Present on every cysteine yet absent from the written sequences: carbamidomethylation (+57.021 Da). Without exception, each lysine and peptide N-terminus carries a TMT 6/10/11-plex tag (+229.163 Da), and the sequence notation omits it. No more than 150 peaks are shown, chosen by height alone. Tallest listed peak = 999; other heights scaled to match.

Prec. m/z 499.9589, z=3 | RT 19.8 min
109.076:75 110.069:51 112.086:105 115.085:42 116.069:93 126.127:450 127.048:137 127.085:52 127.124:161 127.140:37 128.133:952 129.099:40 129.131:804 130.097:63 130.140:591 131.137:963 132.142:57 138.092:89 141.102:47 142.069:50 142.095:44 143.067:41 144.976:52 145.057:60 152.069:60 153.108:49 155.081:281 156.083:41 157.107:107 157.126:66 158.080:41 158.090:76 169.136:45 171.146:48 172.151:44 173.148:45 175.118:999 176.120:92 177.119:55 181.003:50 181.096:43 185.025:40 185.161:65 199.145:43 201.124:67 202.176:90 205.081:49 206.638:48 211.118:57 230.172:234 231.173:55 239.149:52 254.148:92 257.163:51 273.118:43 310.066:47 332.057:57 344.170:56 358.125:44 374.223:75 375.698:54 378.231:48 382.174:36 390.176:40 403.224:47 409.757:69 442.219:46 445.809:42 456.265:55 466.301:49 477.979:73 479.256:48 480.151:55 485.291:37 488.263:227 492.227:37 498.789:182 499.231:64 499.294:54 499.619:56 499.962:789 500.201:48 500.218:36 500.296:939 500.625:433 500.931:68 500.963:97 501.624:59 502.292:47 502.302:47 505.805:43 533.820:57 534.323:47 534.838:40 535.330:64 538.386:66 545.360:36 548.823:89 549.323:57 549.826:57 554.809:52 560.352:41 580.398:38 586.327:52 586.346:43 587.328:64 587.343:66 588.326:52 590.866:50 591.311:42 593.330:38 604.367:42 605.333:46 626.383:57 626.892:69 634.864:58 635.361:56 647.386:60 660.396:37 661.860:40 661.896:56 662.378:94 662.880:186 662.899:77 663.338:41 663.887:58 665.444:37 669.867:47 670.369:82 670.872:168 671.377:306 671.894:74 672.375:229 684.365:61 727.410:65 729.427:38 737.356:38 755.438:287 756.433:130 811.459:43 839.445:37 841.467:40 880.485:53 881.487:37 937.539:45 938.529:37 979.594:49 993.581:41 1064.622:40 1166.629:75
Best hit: SGNVRPGVVIDR (secure)
Calculated mass: 1496.8626 Da
Share of listed intensity explained: 54%
Cleavages seen: 7 of 11
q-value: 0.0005
Order not shown by the fragments: S1-G2, P6-V8, I10-D11
Labelled peaks: 175.118 (y1); 403.224 (y3); 502.302 (y4); 755.438 (y7); 456.265 (y8(2+)); 505.805 (y9(2+)); 374.223 (b2); 488.263 (b3); 587.328 (b4); 662.378 (b11(2+)); 157.107 (y1-H2O); 158.090 (y1-NH3); 273.118 (y2-NH3); 993.581 (y9-NH3); 880.485 (b7-NH3); 499.962 (precursor(3+)); 254.148 (int. PGV); 466.301 (int. PGVVI); 112.086 (immonium R-NH3); 126.127 (tag reporter); 127.124 (tag reporter); 127.140 (tag reporter); 128.133 (tag reporter); 129.131 (tag reporter); 130.140 (tag reporter); 131.137 (tag reporter); 132.142 (tag reporter iso1); 176.120 (y1 iso1); 500.296 (precursor(3+) iso1); 500.625 (precursor(3+) iso2); 500.963 (precursor(3+) iso3); 881.487 (b7-NH3 iso1)

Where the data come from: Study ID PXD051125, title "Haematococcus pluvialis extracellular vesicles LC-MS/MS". The sample: organism: Haematococcus pluvialis; material: extracellular vesicles from culture medium; treatment: high light (350 µmol/m2/s) and sodium acetate (45 mM) stress; extract: exosome protein extraction kit, tryptic peptides; method: TMT labelling, HPLC fractionation, LC-MS/MS. Digestion was done with trypsin.